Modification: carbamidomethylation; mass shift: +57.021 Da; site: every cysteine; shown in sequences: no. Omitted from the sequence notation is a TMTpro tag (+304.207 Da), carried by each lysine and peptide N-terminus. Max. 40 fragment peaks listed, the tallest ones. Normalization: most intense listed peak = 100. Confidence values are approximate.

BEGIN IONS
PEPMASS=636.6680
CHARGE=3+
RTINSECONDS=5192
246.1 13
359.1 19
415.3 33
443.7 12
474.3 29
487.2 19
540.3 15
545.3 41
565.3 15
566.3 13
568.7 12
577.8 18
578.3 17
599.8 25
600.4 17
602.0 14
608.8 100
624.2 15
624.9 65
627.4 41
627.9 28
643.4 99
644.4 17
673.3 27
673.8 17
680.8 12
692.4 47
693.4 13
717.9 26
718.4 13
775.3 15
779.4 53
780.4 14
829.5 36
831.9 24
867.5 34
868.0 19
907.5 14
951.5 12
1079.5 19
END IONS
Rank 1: AGPIWGDQSFADLAR
Confidence: 0.99
Modifications: only the fixed ones
Molecular formula: C80[13C]7H131N21[15N]2O25
Precursor mass error: -2.1 ppm
Matched intensity: 65%
Cleavages seen: 10 of 14
Protein: Gamma-glutamyl-hercynylcysteine sulfoxide hydrolase (egtC, A0A291QLX8)
Position in protein: 63-77
Neutral mass: 1906.982 Da
Stretches of unproven order: A1-I4, G6-D7
Annotated peaks:
* 246.1 = y2
* 359.1 = y3
* 474.3 = y4
* 545.3 = y5
* 692.4 = y6
* 779.4 = y7
* 907.5 = y8
* 1079.5 = y10
* 540.3 = y10++
* 643.4 = b4
* 829.5 = b5
* 565.3 = b8++
* 608.8 = b9++
* 717.9 = b11++
* 775.3 = b12++
* 831.9 = b13++
* 867.5 = b14++
* 599.8 = b9-H2O++
* 415.3 = b2-H2O or b5++
* 644.4 = b4 M+1
* 693.4 = y6 M+1
* 780.4 = y7 M+1

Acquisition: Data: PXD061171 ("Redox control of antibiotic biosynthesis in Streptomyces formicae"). Organism of origin: Streptomyces formicae. Experimental condition: material: whole-cell biomass; medium: SFM agar; time: 5 days growth. Proteins were subjected to digestion with trypsin. Fragment spectra were generated by CID and measured on Orbitrap Eclipse. MS2 resolution: low (0.5 m/z tolerance).